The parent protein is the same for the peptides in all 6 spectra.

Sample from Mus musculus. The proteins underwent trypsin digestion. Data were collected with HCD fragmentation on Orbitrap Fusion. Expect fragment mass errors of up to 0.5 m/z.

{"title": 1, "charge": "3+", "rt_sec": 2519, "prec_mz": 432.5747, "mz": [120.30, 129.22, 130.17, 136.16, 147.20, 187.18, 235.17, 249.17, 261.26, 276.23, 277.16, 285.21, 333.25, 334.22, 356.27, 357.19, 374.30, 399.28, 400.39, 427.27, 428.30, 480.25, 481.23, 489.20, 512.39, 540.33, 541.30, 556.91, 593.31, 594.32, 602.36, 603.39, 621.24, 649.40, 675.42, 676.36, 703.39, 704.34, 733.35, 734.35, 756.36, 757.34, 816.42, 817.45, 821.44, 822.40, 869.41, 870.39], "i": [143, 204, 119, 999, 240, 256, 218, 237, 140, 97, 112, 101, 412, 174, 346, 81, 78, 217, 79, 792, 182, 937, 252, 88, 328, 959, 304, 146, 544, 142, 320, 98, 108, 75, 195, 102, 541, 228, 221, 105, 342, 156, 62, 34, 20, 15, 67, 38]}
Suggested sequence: RQAALYIFGEK
Confidence in the match: 99%
Next best: none
Assigned peaks:
| m/z | ion |
|---|---|
| 136.16 | imm(Y) |
| 147.20 | y1 |
| 276.23 | y2 |
| 285.21 | b2 |
| 333.25 | y3 |
| 356.27 | b3 |
| 357.19 | b3 13C |
| 399.28 | a4 |
| 427.27 | b4 |
| 428.30 | b4 13C |
| 480.25 | y4 |
| 481.23 | y4 13C |
| 540.33 | b5 |
| 541.30 | b5 13C |
| 593.31 | y5 |
| 594.32 | y5 13C |
| 703.39 | b6 |
| 704.34 | b6 13C |
| 756.36 | y6 |
| 757.34 | y6 13C |
| 816.42 | b7 |
| 817.45 | b7 13C |
| 869.41 | y7 |
| 870.39 | y7 13C |

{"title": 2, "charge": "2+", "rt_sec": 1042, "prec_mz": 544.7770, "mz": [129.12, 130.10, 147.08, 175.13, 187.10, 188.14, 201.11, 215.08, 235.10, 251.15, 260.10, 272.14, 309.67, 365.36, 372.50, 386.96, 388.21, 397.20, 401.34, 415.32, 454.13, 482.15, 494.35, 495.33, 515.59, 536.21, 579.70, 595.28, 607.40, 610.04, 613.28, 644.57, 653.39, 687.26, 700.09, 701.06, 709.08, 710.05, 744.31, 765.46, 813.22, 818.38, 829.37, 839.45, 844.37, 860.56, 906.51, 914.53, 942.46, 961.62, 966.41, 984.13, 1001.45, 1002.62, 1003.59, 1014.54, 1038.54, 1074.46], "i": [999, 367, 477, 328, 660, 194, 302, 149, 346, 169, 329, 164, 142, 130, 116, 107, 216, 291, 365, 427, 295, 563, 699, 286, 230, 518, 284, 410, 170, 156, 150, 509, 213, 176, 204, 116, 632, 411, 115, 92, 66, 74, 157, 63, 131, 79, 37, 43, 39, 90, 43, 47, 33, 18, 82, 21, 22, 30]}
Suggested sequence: DDNHIPHLK
Confidence in the match: 99%
Next best: none
Assigned peaks:
| m/z | ion |
|---|---|
| 129.12 | y1-H2O |
| 147.08 | y1 |
| 260.10 | y2 |
| 397.20 | y3 |
| 415.32 | b7++ |
| 454.13 | a4 |
| 482.15 | b4 |
| 494.35 | y4 |
| 495.33 | y4 13C |
| 536.21 | prec-H2O++ |
| 595.28 | b5 |
| 607.40 | y5 |
| 744.31 | y6 |
| 829.37 | b7 |
| 914.53 | a8 |
| 942.46 | b8 |

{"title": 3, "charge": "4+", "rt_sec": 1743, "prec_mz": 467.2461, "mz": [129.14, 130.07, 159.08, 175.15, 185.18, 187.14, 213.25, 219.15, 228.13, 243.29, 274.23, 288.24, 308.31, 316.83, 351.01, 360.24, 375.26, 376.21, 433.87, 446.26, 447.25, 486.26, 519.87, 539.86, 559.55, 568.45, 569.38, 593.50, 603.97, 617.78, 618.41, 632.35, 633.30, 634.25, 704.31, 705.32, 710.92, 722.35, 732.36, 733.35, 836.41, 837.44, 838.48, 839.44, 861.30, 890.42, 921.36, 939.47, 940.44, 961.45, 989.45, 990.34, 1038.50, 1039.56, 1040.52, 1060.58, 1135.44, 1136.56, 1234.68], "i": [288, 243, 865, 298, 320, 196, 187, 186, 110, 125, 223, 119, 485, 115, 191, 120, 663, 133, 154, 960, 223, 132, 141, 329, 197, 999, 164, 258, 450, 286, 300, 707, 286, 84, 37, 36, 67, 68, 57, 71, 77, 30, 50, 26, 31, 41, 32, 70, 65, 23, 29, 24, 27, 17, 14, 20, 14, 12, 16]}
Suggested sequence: SSAKEPVHNQGVWASLR
Confidence in the match: 99%
Next best: none
Assigned peaks:
| m/z | ion |
|---|---|
| 159.08 | imm(W) |
| 175.15 | y1 |
| 228.13 | b3-H2O |
| 243.29 | b5-H2O++ |
| 288.24 | y2 |
| 316.83 | y5++ |
| 360.24 | b10+++ |
| 375.26 | y3 |
| 376.21 | y3 13C |
| 446.26 | y4 |
| 447.25 | y4 13C |
| 486.26 | b5-NH3 |
| 539.86 | b10++ |
| 568.45 | b11++ |
| 617.78 | b12++ |
| 632.35 | y5 |
| 633.30 | y5 13C |
| 710.92 | b13++ |
| 836.41 | b8 |
| 837.44 | b8 13C |
| 1060.58 | b10-H2O |
| 1135.44 | b11 |
| 1136.56 | b11 13C |
| 1234.68 | b12 |

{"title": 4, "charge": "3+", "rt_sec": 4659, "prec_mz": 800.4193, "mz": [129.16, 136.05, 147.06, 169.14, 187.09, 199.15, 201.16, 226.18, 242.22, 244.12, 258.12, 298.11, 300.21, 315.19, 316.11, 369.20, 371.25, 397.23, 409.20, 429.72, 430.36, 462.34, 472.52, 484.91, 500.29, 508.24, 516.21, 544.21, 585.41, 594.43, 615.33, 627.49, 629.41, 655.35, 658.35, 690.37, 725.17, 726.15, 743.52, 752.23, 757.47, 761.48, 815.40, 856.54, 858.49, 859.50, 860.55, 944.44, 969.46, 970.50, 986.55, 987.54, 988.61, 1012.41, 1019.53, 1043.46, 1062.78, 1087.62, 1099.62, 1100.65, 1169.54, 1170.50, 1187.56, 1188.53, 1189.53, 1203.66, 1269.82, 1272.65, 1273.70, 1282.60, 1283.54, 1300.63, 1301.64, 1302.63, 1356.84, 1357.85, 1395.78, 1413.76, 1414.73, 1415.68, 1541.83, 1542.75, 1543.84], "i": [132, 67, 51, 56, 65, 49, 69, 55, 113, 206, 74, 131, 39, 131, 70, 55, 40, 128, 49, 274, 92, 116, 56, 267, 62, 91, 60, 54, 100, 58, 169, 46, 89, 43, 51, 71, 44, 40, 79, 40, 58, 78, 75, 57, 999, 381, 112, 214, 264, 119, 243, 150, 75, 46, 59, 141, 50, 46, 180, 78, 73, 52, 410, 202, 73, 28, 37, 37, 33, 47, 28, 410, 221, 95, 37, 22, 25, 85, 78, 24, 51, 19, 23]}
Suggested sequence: KEEIEGEEVSGLIQPAEVFAPK
Confidence in the match: 99%
Next best: none
Assigned peaks:
| m/z | ion |
|---|---|
| 129.16 | y1-H2O |
| 147.06 | y1 |
| 226.18 | y2-H2O |
| 244.12 | y2 |
| 258.12 | b2 |
| 298.11 | y3-NH3 |
| 315.19 | y3 |
| 369.20 | b3-H2O |
| 429.72 | y8++ |
| 462.34 | y4 |
| 500.29 | b4 |
| 585.41 | b11-H2O++ |
| 594.43 | b11++ |
| 629.41 | b5 |
| 658.35 | a6 |
| 690.37 | y6 |
| 761.48 | y7 |
| 815.40 | b7 |
| 858.49 | y8 |
| 859.50 | y8 13C |
| 944.44 | b8 |
| 969.46 | b18++ or y9-NH3 |
| 986.55 | y9 |
| 987.54 | y9 13C |
| 1043.46 | b9 |
| 1099.62 | y10 |
| 1100.65 | y10 13C |
| 1169.54 | b11-H2O |
| 1187.56 | b11 |
| 1188.53 | b11 13C |
| 1269.82 | y12 |
| 1282.60 | b12-H2O |
| 1283.54 | b12-H2O 13C |
| 1300.63 | b12 |
| 1301.64 | b12 13C |
| 1356.84 | y13 |
| 1357.85 | y13 13C |
| 1395.78 | b13-H2O |
| 1413.76 | b13 |
| 1414.73 | b13 13C |
| 1541.83 | b14 |
| 1542.75 | b14 13C |

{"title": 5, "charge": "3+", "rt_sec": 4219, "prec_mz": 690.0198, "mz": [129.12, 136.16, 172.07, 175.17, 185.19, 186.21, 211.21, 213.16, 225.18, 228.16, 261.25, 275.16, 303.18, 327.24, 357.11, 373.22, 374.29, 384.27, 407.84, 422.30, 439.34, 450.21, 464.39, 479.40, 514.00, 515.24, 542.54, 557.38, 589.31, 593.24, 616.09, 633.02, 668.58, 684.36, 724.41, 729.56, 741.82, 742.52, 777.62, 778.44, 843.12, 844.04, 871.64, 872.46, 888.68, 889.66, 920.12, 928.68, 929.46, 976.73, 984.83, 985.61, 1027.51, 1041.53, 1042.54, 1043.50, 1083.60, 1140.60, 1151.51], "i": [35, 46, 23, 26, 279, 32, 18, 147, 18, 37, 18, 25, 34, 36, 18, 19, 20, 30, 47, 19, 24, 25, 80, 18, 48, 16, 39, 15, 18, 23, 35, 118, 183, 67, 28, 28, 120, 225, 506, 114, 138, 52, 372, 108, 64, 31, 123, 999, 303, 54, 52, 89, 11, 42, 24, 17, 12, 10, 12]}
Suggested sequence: VLNGMAFAGFVSERGPPYR
Confidence in the match: 99%
Next best: none
Assigned peaks:
| m/z | ion |
|---|---|
| 136.16 | imm(Y) |
| 175.17 | y1 |
| 185.19 | a2 |
| 213.16 | b2 |
| 327.24 | b3 |
| 384.27 | b4 |
| 633.02 | y11++ |
| 668.58 | y12++ |
| 684.36 | prec-H2O+++ |
| 741.82 | y13++ |
| 777.62 | y14++ |
| 843.12 | y15++ |
| 871.64 | y16++ |
| 928.68 | y17++ |

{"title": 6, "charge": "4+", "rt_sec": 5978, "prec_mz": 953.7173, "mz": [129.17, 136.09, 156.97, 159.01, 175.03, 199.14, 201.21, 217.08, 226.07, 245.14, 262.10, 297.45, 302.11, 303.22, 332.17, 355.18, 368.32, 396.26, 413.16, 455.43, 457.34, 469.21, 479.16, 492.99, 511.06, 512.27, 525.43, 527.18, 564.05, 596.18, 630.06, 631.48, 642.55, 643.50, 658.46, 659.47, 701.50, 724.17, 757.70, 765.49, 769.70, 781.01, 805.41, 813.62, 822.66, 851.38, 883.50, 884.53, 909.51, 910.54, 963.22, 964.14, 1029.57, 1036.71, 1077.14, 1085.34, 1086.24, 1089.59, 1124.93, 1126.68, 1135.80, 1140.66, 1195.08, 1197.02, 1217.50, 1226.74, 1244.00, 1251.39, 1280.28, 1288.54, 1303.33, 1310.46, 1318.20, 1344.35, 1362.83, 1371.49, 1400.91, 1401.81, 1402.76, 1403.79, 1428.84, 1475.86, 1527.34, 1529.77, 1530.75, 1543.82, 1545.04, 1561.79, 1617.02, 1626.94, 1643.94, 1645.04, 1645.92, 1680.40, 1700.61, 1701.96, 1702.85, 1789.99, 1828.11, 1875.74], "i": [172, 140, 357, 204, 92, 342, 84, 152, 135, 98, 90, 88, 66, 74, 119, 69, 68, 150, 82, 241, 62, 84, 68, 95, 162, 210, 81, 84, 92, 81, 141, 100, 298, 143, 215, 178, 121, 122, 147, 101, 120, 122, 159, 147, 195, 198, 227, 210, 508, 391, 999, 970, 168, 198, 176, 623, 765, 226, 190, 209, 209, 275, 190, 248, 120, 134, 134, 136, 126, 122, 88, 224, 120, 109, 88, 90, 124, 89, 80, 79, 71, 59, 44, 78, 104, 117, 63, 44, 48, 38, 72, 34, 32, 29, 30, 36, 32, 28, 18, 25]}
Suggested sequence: IIQRFPQQDWDDTPFPQGIELFCQPGGWHLSR
Confidence in the match: 99%
Next best: none
Assigned peaks:
| m/z | ion |
|---|---|
| 159.01 | imm(W) |
| 175.03 | y1 |
| 199.14 | a2 |
| 245.14 | y2-NH3 |
| 262.10 | y2 |
| 355.18 | b3 |
| 455.43 | y8++ |
| 512.27 | y4 |
| 564.05 | b9++ |
| 642.55 | y17+++ |
| 658.46 | b5 |
| 757.70 | y20+++ |
| 765.49 | y13++ |
| 822.66 | b13++ |
| 883.50 | b7 |
| 909.51 | y8 |
| 963.22 | y17++ |
| 1036.71 | y18++ |
| 1085.34 | y19++ |
| 1126.68 | b9 |
| 1135.80 | y20++ |
| 1140.66 | y10 |
| 1529.77 | y13 |
| 1626.94 | b13-NH3 |
| 1643.94 | b13 |
| 1645.04 | b13 13C |
| 1828.11 | y16 |

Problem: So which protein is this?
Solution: Myotubularin-related protein 13 (Sbf2, E9PXF8).